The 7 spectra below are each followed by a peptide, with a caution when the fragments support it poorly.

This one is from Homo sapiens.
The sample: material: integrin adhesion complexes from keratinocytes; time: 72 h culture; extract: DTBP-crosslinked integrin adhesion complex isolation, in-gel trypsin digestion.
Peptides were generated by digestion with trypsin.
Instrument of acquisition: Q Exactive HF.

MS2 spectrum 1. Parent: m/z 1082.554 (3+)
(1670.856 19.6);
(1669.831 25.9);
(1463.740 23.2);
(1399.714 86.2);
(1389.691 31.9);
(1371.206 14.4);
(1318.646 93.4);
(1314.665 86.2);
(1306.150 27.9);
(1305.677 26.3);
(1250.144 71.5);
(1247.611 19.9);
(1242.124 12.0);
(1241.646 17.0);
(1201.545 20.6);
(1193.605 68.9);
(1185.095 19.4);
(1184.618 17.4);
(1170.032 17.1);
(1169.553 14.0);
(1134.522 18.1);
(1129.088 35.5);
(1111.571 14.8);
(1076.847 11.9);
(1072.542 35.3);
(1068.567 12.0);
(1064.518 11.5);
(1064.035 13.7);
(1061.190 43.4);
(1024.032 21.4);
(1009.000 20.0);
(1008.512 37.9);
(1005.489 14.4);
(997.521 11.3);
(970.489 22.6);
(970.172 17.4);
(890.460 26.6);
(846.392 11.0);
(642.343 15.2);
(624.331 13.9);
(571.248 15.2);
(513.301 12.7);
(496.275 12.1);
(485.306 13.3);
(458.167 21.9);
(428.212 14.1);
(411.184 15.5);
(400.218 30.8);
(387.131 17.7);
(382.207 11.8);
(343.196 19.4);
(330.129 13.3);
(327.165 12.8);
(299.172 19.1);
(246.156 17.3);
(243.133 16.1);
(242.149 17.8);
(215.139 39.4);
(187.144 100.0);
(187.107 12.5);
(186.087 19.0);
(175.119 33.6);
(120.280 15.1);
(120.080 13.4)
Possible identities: no peptide assigned

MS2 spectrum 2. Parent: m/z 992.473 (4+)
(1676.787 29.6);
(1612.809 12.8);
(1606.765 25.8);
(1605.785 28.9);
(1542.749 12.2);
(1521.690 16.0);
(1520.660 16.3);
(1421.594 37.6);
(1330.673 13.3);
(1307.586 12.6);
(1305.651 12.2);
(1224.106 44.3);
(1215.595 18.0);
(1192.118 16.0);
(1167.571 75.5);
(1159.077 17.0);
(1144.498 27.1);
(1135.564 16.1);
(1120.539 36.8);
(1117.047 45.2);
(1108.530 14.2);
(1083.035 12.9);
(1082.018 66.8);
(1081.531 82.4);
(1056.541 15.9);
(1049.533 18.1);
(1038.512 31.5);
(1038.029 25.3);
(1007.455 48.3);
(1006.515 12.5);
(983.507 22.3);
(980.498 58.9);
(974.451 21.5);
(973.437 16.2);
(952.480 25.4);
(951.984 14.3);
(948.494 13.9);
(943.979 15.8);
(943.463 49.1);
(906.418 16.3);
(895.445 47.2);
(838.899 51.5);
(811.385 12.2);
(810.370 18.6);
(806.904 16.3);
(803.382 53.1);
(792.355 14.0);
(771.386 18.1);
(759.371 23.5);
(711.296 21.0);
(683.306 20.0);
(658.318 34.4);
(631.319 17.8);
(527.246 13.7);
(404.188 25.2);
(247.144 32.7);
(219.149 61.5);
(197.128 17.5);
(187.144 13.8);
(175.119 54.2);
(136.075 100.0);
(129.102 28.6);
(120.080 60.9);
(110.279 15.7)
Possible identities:
1) FVSSSSSGAYGGGYGGVLTASDGLLAGNEK[Carbamidomethyl]LTM[Oxidation]QNLNDR - 90%
Peak assignments:
(1676.787 29.6) [y14];
(1612.809 12.8) [y14-CH4SO];
(1606.765 25.8) [none];
(1605.785 28.9) [y13];
(1542.749 12.2) [none];
(1521.690 16.0) [none];
(1520.660 16.3) [b17];
(1421.594 37.6) [b16];
(1330.673 13.3) [y25^2+];
(1307.586 12.6) [none];
(1305.651 12.2) [y10];
(1224.106 44.3) [y22^2+];
(1215.595 18.0) [y22-NH3^2+];
(1192.118 16.0) [y22-CH4SO^2+];
(1167.571 75.5) [y21^2+];
(1159.077 17.0) [y21-NH3^2+];
(1144.498 27.1) [b13];
(1135.564 16.1) [y21-CH4SO^2+];
(1120.539 36.8) [y9];
(1117.047 45.2) [y20^2+];
(1108.530 14.2) [y20-NH3^2+];
(1083.035 12.9) [none];
(1082.018 66.8) [none];
(1081.531 82.4) [y19^2+];
(1056.541 15.9) [y9-CH4SO];
(1049.533 18.1) [y19-CH4SO^2+];
(1038.512 31.5) [none];
(1038.029 25.3) [y18^2+];
(1007.455 48.3) [y8];
(1006.515 12.5) [none];
(983.507 22.3) [none];
(980.498 58.9) [y17^2+];
(974.451 21.5) [none];
(973.437 16.2) [b10];
(952.480 25.4) [y16^2+ M+1];
(951.984 14.3) [y16^2+];
(948.494 13.9) [y17-CH4SO^2+];
(943.979 15.8) [none];
(943.463 49.1) [y16-NH3^2+];
(906.418 16.3) [y7];
(895.445 47.2) [y15^2+];
(838.899 51.5) [y14^2+];
(811.385 12.2) [none];
(810.370 18.6) [b9];
(806.904 16.3) [y14-CH4SO^2+];
(803.382 53.1) [y13^2+];
(792.355 14.0) [b9-H2O];
(771.386 18.1) [y13-CH4SO^2+];
(759.371 23.5) [y6];
(711.296 21.0) [none];
(683.306 20.0) [none];
(658.318 34.4) [none];
(631.319 17.8) [y5];
(527.246 13.7) [none];
(404.188 25.2) [y3];
(247.144 32.7) [b2];
(219.149 61.5) [a2];
(197.128 17.5) [none];
(187.144 13.8) [none];
(175.119 54.2) [y1];
(136.075 100.0) [immonium Y];
(129.102 28.6) [none];
(120.080 60.9) [immonium F];
(110.279 15.7) [none]

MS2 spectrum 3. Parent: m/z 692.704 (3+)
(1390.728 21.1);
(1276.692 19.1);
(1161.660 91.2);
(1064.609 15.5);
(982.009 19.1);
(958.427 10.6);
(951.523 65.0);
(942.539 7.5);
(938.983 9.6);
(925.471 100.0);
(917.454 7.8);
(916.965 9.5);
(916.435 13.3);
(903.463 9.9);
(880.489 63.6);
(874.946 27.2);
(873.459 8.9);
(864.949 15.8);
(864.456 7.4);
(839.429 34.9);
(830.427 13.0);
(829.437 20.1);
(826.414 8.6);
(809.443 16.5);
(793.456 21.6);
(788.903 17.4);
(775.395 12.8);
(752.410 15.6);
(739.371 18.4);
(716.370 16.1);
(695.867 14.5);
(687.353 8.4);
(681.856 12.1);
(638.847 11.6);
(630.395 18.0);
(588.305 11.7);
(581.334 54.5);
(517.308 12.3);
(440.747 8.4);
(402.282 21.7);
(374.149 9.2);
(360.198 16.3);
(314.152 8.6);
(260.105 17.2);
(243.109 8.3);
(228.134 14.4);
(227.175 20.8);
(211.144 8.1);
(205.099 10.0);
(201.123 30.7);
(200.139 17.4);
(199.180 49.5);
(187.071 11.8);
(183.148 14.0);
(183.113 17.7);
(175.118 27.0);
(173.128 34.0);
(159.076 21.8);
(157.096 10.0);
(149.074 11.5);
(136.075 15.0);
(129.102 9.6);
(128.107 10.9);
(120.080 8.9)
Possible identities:
1) ILTATVDNANVLLQIDNAR, carrying a sodium ion in place of a proton (+21.982 Da) at an undetermined site - 90%
Peak assignments:
(1390.728 21.1) [none];
(1276.692 19.1) [none];
(1161.660 91.2) [none];
(1064.609 15.5) [none];
(982.009 19.1) [y18^2+];
(958.427 10.6) [none];
(951.523 65.0) [none];
(942.539 7.5) [y8];
(938.983 9.6) [none];
(925.471 100.0) [y17^2+];
(917.454 7.8) [none];
(916.965 9.5) [y17-NH3^2+];
(916.435 13.3) [none];
(903.463 9.9) [none];
(880.489 63.6) [none];
(874.946 27.2) [y16^2+];
(873.459 8.9) [none];
(864.949 15.8) [none];
(864.456 7.4) [none];
(839.429 34.9) [y15^2+];
(830.427 13.0) [y15-H2O^2+];
(829.437 20.1) [none];
(826.414 8.6) [none];
(809.443 16.5) [none];
(793.456 21.6) [none];
(788.903 17.4) [y14^2+];
(775.395 12.8) [none];
(752.410 15.6) [none];
(739.371 18.4) [y13^2+];
(716.370 16.1) [y6];
(695.867 14.5) [none];
(687.353 8.4) [none];
(681.856 12.1) [none];
(638.847 11.6) [none];
(630.395 18.0) [none];
(588.305 11.7) [y5];
(581.334 54.5) [none];
(517.308 12.3) [none];
(440.747 8.4) [none];
(402.282 21.7) [none];
(374.149 9.2) [none];
(360.198 16.3) [y3];
(314.152 8.6) [none];
(260.105 17.2) [none];
(243.109 8.3) [none];
(228.134 14.4) [none];
(227.175 20.8) [b2];
(211.144 8.1) [none];
(205.099 10.0) [none];
(201.123 30.7) [none];
(200.139 17.4) [none];
(199.180 49.5) [a2];
(187.071 11.8) [none];
(183.148 14.0) [none];
(183.113 17.7) [none];
(175.118 27.0) [y1];
(173.128 34.0) [none];
(159.076 21.8) [none];
(157.096 10.0) [none];
(149.074 11.5) [none];
(136.075 15.0) [none];
(129.102 9.6) [none];
(128.107 10.9) [none];
(120.080 8.9) [none]

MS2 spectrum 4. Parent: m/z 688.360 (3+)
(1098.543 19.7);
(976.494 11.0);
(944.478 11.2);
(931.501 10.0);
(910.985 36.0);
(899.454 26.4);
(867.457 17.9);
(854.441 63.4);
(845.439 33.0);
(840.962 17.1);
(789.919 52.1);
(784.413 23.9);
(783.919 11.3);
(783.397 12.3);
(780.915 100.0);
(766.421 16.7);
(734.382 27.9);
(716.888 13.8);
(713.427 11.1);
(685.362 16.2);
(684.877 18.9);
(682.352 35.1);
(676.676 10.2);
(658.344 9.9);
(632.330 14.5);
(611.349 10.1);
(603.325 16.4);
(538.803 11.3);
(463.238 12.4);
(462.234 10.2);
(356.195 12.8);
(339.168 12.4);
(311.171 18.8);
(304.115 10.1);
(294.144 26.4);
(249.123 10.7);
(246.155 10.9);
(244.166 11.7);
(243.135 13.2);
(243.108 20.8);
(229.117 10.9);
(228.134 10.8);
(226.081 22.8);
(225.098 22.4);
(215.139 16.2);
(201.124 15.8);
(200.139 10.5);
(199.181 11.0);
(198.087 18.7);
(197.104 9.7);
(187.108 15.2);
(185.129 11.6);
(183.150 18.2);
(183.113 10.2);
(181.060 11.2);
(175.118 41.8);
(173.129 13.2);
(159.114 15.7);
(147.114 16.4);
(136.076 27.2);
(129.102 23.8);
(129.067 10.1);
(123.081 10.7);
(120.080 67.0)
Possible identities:
1) QNLEP[Oxidation]LFEQYINNLRR - 40%
2) other - 60%
Peak assignments:
(1098.543 19.7) [none];
(976.494 11.0) [none];
(944.478 11.2) [none];
(931.501 10.0) [y7-NH3];
(910.985 36.0) [y14^2+];
(899.454 26.4) [none];
(867.457 17.9) [none];
(854.441 63.4) [y13^2+];
(845.439 33.0) [y13-H2O^2+];
(840.962 17.1) [none];
(789.919 52.1) [y12^2+];
(784.413 23.9) [none];
(783.919 11.3) [none];
(783.397 12.3) [none];
(780.915 100.0) [y12-H2O^2+];
(766.421 16.7) [none];
(734.382 27.9) [none];
(716.888 13.8) [none];
(713.427 11.1) [none];
(685.362 16.2) [none];
(684.877 18.9) [none];
(682.352 35.1) [p-H2O^3+];
(676.676 10.2) [none];
(658.344 9.9) [none];
(632.330 14.5) [none];
(611.349 10.1) [none];
(603.325 16.4) [y9^2+];
(538.803 11.3) [y8^2+];
(463.238 12.4) [none];
(462.234 10.2) [none];
(356.195 12.8) [b3];
(339.168 12.4) [b3-NH3];
(311.171 18.8) [none];
(304.115 10.1) [none];
(294.144 26.4) [none];
(249.123 10.7) [none];
(246.155 10.9) [none];
(244.166 11.7) [none];
(243.135 13.2) [int. LE];
(243.108 20.8) [b2];
(229.117 10.9) [none];
(228.134 10.8) [int. NL];
(226.081 22.8) [b2-NH3];
(225.098 22.4) [b2-H2O];
(215.139 16.2) [int. LE-CO];
(201.124 15.8) [none];
(200.139 10.5) [int. NL-CO];
(199.181 11.0) [none];
(198.087 18.7) [none];
(197.104 9.7) [none];
(187.108 15.2) [none];
(185.129 11.6) [none];
(183.150 18.2) [none];
(183.113 10.2) [none];
(181.060 11.2) [none];
(175.118 41.8) [y1];
(173.129 13.2) [none];
(159.114 15.7) [none];
(147.114 16.4) [none];
(136.076 27.2) [immonium Y];
(129.102 23.8) [none];
(129.067 10.1) [none];
(123.081 10.7) [none];
(120.080 67.0) [immonium F]

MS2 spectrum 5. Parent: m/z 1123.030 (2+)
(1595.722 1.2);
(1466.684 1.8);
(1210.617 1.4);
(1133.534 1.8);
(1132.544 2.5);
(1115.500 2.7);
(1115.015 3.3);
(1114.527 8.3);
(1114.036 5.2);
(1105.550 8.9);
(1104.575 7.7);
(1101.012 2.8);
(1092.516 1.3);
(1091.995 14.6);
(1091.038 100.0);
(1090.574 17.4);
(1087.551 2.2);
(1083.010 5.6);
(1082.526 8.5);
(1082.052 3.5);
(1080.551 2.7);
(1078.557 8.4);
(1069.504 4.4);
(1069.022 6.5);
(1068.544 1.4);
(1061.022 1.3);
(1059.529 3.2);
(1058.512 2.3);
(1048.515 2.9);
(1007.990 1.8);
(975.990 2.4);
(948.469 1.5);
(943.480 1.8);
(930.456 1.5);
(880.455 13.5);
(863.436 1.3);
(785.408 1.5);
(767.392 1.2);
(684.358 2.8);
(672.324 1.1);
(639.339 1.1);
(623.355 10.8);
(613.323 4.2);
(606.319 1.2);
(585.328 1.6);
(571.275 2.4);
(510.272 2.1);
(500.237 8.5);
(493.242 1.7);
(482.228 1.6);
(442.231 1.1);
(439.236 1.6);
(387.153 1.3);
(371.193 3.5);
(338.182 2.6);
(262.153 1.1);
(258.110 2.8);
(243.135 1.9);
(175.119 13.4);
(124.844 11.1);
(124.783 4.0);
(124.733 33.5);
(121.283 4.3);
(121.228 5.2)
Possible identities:
1) TEELNREVAGHTEQ[Deamidated]LQM[Oxidation]SR - 35%
2) TEELN[Deamidated]REVAGHTEQLQM[Oxidation]SR - 10%
3) TEELNREVAGHTEQLQ[Deamidated]M[Oxidation]SR - 5%
4) other - 50%
Peak assignments, assuming the first:
(1595.722 1.2) [b14];
(1466.684 1.8) [b13];
(1210.617 1.4) [none];
(1133.534 1.8) [none];
(1132.544 2.5) [none];
(1115.500 2.7) [none];
(1115.015 3.3) [none];
(1114.527 8.3) [p-NH3^2+];
(1114.036 5.2) [p-H2O^2+];
(1105.550 8.9) [none];
(1104.575 7.7) [none];
(1101.012 2.8) [none];
(1092.516 1.3) [none];
(1091.995 14.6) [none];
(1091.038 100.0) [p-CH4SO^2+];
(1090.574 17.4) [none];
(1087.551 2.2) [none];
(1083.010 5.6) [none];
(1082.526 8.5) [b10-NH3];
(1082.052 3.5) [none];
(1080.551 2.7) [none];
(1078.557 8.4) [none];
(1069.504 4.4) [none];
(1069.022 6.5) [none];
(1068.544 1.4) [none];
(1061.022 1.3) [none];
(1059.529 3.2) [none];
(1058.512 2.3) [none];
(1048.515 2.9) [none];
(1007.990 1.8) [y17^2+];
(975.990 2.4) [y17-CH4SO^2+];
(948.469 1.5) [none];
(943.480 1.8) [y16^2+];
(930.456 1.5) [none];
(880.455 13.5) [none];
(863.436 1.3) [none];
(785.408 1.5) [none];
(767.392 1.2) [none];
(684.358 2.8) [none];
(672.324 1.1) [none];
(639.339 1.1) [none];
(623.355 10.8) [none];
(613.323 4.2) [none];
(606.319 1.2) [none];
(585.328 1.6) [none];
(571.275 2.4) [none];
(510.272 2.1) [none];
(500.237 8.5) [none];
(493.242 1.7) [none];
(482.228 1.6) [none];
(442.231 1.1) [none];
(439.236 1.6) [none];
(387.153 1.3) [none];
(371.193 3.5) [none];
(338.182 2.6) [none];
(262.153 1.1) [y2];
(258.110 2.8) [none];
(243.135 1.9) [none];
(175.119 13.4) [y1];
(124.844 11.1) [none];
(124.783 4.0) [none];
(124.733 33.5) [none];
(121.283 4.3) [none];
(121.228 5.2) [none]

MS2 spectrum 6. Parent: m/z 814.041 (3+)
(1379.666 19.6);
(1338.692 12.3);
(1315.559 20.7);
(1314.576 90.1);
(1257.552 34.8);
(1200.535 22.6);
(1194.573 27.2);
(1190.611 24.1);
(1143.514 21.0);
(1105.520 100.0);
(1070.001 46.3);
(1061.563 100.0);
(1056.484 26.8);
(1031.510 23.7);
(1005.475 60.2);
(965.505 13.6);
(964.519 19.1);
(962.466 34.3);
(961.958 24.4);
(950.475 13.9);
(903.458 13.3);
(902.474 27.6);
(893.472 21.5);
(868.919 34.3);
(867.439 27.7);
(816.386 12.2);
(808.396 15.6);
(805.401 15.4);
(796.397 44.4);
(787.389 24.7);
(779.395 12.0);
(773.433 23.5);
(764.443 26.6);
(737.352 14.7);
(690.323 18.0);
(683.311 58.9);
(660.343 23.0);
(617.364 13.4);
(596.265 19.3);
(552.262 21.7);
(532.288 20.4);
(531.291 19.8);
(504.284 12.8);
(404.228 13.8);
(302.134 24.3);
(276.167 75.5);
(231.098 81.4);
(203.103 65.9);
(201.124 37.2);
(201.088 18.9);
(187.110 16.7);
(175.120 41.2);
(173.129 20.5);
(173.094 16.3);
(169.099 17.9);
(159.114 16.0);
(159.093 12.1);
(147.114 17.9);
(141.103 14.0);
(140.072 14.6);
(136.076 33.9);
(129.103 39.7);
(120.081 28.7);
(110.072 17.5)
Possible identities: unidentified

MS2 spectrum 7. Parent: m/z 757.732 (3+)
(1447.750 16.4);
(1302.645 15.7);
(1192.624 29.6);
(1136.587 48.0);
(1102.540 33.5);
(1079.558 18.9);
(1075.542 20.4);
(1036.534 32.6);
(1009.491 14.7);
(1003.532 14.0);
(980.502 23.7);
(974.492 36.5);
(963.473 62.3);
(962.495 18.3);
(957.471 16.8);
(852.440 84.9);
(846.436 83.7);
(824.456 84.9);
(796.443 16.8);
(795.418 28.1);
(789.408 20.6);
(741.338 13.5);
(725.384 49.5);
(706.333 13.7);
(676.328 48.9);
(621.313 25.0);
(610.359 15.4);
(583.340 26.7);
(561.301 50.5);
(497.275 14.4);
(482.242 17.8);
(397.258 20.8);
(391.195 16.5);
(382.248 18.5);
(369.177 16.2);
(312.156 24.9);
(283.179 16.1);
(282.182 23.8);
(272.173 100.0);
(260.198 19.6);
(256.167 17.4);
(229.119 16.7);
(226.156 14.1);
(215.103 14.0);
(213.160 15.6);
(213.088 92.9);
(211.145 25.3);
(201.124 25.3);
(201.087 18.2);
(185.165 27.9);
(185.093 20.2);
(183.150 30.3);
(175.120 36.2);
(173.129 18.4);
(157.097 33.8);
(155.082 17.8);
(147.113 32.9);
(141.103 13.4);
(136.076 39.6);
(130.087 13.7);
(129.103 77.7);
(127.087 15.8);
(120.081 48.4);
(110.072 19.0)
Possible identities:
1) PKVDIDVPDVNVQGPDWHLK - 90%
Peak assignments:
(1447.750 16.4) [none];
(1302.645 15.7) [none];
(1192.624 29.6) [b11];
(1136.587 48.0) [none];
(1102.540 33.5) [none];
(1079.558 18.9) [y9];
(1075.542 20.4) [none];
(1036.534 32.6) [none];
(1009.491 14.7) [none];
(1003.532 14.0) [none];
(980.502 23.7) [y8];
(974.492 36.5) [none];
(963.473 62.3) [y8-NH3];
(962.495 18.3) [b9-NH3];
(957.471 16.8) [none];
(852.440 84.9) [y7];
(846.436 83.7) [none];
(824.456 84.9) [none];
(796.443 16.8) [none];
(795.418 28.1) [y6];
(789.408 20.6) [none];
(741.338 13.5) [none];
(725.384 49.5) [y19^3+];
(706.333 13.7) [none];
(676.328 48.9) [none];
(621.313 25.0) [none];
(610.359 15.4) [none];
(583.340 26.7) [y4];
(561.301 50.5) [none];
(497.275 14.4) [none];
(482.242 17.8) [y8-NH3^2+];
(397.258 20.8) [y3];
(391.195 16.5) [none];
(382.248 18.5) [none];
(369.177 16.2) [none];
(312.156 24.9) [int. DVP];
(283.179 16.1) [none];
(282.182 23.8) [none];
(272.173 100.0) [none];
(260.198 19.6) [y2];
(256.167 17.4) [none];
(229.119 16.7) [none];
(226.156 14.1) [b2];
(215.103 14.0) [none];
(213.160 15.6) [none];
(213.088 92.9) [none];
(211.145 25.3) [none];
(201.124 25.3) [none];
(201.087 18.2) [none];
(185.165 27.9) [none];
(185.093 20.2) [none];
(183.150 30.3) [none];
(175.120 36.2) [none];
(173.129 18.4) [none];
(157.097 33.8) [none];
(155.082 17.8) [none];
(147.113 32.9) [y1];
(141.103 13.4) [none];
(136.076 39.6) [none];
(130.087 13.7) [y1-NH3];
(129.103 77.7) [y1-H2O];
(127.087 15.8) [none];
(120.081 48.4) [none];
(110.072 19.0) [immonium H]